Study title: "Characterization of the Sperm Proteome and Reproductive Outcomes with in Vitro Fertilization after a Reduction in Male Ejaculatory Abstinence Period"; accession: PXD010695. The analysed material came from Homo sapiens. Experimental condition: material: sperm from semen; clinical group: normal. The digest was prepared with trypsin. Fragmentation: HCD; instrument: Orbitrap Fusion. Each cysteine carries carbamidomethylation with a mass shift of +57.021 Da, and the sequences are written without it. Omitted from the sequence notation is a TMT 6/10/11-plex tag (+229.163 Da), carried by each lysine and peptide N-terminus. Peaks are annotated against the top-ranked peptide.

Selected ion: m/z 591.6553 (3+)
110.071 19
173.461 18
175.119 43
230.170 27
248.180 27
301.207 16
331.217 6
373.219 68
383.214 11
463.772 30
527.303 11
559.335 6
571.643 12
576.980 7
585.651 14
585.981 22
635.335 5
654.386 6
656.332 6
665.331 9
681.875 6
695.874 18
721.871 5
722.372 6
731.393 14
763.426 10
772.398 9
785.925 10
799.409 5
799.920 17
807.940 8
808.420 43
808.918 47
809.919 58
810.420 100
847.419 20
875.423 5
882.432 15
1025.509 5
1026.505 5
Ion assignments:
- imm(H), 110.071
- y1+, 175.119
- whole tag, 230.170
- b1+, 331.217
- y3+, 383.214
- y6++, 463.772
- p-H2O+++, 585.651
- p-NH3+++, 585.981
- y10++, 665.331
- b9++, 695.874
- y11++, 721.871
- y11++ isotope, 722.372
- b10++, 731.393
- b11++, 799.920
- b6+, 847.419
Assignment: TLGCADKGEAHR - 0.99
PTMs: only the fixed ones
Elemental formula: C68[13C]8H127N21[15N]2O23S
Precursor mass error: +2.0 ppm
Intensity explained: 34%
Cleavages seen: 6 of 11
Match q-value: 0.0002
From protein: Spermatogenesis-associated protein 31E1 (SPATA31E1, Q6ZUB1)
Protein's organism: Homo sapiens
Residues the ladder does not order: G3-D6, K7-E9
Another precursor seems to contribute: APEPADPTR (2+), giving y3+ 373.219, b3+ 527.303, y6+ 656.332, b6+ 810.420, y8+ 882.432